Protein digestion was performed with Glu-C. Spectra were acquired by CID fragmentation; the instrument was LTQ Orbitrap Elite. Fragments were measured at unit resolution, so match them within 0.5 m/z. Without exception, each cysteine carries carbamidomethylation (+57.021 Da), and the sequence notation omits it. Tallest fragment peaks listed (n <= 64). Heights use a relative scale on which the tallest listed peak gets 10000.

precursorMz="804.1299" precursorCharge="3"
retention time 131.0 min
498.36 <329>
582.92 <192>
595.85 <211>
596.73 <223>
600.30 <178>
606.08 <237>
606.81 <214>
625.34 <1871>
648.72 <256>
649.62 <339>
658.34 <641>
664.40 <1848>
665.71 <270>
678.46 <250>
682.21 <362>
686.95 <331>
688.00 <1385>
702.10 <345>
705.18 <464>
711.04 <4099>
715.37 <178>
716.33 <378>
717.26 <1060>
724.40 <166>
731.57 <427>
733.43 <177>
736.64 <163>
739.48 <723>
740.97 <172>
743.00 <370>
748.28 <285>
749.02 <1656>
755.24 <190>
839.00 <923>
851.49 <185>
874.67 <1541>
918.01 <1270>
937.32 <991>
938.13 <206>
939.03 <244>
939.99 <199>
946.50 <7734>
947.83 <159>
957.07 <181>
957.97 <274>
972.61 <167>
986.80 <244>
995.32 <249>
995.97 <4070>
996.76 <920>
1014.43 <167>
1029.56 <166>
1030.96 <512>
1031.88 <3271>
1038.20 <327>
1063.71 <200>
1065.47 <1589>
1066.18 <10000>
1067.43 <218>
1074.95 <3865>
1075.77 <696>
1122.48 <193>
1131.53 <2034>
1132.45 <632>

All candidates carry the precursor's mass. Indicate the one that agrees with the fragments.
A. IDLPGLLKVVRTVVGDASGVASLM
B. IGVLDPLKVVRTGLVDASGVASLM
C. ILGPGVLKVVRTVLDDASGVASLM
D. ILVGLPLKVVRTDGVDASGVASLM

B, that is, IGVLDPLKVVRTGLVDASGVASLM. b and y ions matched to peaks: 12 for A, 14 for B, 12 for C and 12 for D.

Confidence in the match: confident, 99%
Fragment ions: b5 498.36 | y7 664.40 | b21³⁺ 688.00 | y8-H2O 717.26 | b14²⁺ 731.57 | b16²⁺ 839.00 | b18²⁺ 918.01 | b19-H2O²⁺ 937.32 | b19²⁺ 946.50 | b20²⁺ 995.97 | b22-H2O²⁺ 1065.47 | b22²⁺ 1074.95 | b23²⁺ 1131.53